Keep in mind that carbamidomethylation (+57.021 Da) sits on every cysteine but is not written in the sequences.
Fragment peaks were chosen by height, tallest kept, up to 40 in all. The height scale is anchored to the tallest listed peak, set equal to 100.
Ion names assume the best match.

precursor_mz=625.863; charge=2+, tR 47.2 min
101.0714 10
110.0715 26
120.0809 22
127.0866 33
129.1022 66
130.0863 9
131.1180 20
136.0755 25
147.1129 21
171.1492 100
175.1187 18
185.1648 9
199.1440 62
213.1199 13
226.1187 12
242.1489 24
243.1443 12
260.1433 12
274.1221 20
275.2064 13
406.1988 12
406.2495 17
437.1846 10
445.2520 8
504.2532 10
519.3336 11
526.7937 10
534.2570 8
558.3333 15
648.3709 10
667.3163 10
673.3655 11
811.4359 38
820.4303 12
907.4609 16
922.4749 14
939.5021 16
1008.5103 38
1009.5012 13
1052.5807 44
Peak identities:
ion	m/z
y1 +K	147.1129
y2 +K	275.2064
y3 +M	406.2495
y4 +I	519.3336
y5 +E	648.3709
y6 +Y	811.4359
y7 +Q	939.5021
y8 +L	1052.5807
y8++	526.7937
b2 +VV	199.1440
y1-H2O	129.1022
y1-NH3	130.0863
y7-NH3	922.4749
a2	171.1492
LQ internal	242.1489
MK internal	260.1433
YEI internal	406.1988
LQYE internal	534.2570
immonium Q	101.0714
immonium Y	136.0755
Possible peptides:
#1 VVLQYEIMKK | 0.99
Mods: none
Theoretical neutral mass: 1249.7104 Da
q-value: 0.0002
Source protein: Uncharacterized protein (DPMN_105039, A0A9D4K225)
Location: 45-54

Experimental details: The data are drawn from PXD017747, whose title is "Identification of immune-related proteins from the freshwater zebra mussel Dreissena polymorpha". Taxonomy: Dreissena polymorpha. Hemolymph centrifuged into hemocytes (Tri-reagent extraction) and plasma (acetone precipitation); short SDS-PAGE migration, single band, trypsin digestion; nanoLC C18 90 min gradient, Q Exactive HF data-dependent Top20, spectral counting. The proteins were cleaved with trypsin. Measurements were performed with Q Exactive HF as the instrument.